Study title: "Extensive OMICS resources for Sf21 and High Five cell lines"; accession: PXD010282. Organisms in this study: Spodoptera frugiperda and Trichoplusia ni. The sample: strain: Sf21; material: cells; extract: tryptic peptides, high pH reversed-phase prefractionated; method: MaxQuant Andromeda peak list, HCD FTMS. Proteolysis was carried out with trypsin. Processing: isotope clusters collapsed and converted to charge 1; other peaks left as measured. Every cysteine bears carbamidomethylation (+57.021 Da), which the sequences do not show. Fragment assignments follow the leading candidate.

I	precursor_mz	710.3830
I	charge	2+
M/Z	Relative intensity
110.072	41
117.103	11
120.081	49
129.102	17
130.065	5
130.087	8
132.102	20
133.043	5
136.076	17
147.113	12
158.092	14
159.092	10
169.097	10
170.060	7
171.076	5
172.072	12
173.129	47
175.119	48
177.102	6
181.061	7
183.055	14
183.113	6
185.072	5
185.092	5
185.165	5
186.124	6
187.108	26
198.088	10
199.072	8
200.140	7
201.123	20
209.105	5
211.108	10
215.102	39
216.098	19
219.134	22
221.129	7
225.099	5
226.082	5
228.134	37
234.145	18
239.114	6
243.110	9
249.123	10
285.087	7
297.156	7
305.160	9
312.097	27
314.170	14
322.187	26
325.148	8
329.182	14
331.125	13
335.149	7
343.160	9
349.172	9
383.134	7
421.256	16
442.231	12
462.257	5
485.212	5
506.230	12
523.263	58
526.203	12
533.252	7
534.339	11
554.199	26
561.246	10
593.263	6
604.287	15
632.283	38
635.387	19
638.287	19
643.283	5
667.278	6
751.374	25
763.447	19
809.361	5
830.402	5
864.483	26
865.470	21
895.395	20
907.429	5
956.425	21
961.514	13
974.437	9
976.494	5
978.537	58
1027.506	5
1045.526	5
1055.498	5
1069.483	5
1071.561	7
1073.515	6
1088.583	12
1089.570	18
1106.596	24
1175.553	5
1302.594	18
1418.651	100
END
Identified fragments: 175.119: y1; 322.187: y2; 421.256: y3; 534.339: y4; 635.387: y5; 763.447: y6; 978.537: y8; 1106.596: y9; 215.102: b2; 314.170: b3; 442.231: b4; 158.092: y1-NH3; 305.160: y2-NH3; 961.514: y8-NH3; 1088.583: y9-H2O; 1089.570: y9-NH3; 187.108: a2; 343.160: internal DVQ; 120.081: imm F
Putative IDs:
#1 VDVQNTQTLVFR (99%)
Formula: C62H102N18O20
Precursor error: -0.2 ppm
Explained intensity: 28%
Bond coverage: 9 of 11